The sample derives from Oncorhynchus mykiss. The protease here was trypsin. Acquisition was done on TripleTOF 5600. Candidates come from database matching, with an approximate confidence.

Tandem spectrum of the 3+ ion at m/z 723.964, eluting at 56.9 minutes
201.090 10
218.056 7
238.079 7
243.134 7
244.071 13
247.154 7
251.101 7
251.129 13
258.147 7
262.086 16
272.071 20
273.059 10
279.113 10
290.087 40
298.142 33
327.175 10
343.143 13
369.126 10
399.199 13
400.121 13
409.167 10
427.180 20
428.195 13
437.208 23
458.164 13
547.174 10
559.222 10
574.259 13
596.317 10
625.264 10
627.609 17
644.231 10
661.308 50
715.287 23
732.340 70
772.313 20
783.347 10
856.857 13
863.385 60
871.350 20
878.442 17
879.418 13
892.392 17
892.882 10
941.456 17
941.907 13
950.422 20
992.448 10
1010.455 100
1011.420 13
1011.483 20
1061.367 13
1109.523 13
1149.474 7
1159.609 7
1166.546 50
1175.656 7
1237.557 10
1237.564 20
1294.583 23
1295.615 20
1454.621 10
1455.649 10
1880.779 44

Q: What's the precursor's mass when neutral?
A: The m/z less the proton mass (1.00728), all multiplied by 3, is 2168.870 Da.

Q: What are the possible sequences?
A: EC(+57.02)PAEEC(+57.02)GAGVFMASHFDR [very high, 99%]

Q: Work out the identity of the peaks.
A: y(8) at 1010.455, y(6) at 732.340, y(7) at 863.385, y(5) at 661.308, y(10) at 1166.546, y(17) at 1880.779, y(3) at 437.208, y(12) at 1294.583, y(11) at 1237.564, b(2)-H2O at 272.071, PAEE internal at 427.180, y(17)+++ at 627.609, y(16)++ at 892.392, a(2) at 262.086, b(4) at 458.164, y(15)++ at 856.857, b(10) at 1061.367, y(9) at 1109.523, y(13) at 1454.621, FM internal at 279.113, b(3)-H2O at 369.126, PAEEC(+57.02)G internal at 644.231, y(14)-H2O++ at 783.347, y(8)-H2O at 992.448